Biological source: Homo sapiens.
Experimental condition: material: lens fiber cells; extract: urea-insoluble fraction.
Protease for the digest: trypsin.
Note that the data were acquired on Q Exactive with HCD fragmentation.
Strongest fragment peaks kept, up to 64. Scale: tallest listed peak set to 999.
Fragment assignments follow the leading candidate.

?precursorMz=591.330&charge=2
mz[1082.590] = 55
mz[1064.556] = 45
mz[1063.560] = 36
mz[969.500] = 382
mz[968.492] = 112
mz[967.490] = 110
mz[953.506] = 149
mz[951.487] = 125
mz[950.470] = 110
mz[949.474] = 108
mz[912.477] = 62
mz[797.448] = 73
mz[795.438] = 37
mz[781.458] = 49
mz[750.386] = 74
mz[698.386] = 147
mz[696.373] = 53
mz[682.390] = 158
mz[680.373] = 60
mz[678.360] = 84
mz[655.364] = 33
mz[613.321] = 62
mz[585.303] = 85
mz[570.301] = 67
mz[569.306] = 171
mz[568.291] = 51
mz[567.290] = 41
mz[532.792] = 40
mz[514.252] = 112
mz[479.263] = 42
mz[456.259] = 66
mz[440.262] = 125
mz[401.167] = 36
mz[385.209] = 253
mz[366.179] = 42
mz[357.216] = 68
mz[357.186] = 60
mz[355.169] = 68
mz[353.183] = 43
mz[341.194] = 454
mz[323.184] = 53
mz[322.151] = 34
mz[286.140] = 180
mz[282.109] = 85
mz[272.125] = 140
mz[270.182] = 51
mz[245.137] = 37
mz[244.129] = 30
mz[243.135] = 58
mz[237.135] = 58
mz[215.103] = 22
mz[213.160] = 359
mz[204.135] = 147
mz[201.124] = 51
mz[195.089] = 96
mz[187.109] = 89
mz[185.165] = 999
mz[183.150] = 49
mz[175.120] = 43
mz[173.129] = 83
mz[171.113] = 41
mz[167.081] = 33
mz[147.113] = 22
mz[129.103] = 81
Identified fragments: -
Likeliest peptide: unidentified
Observed mass: 1180.645 Da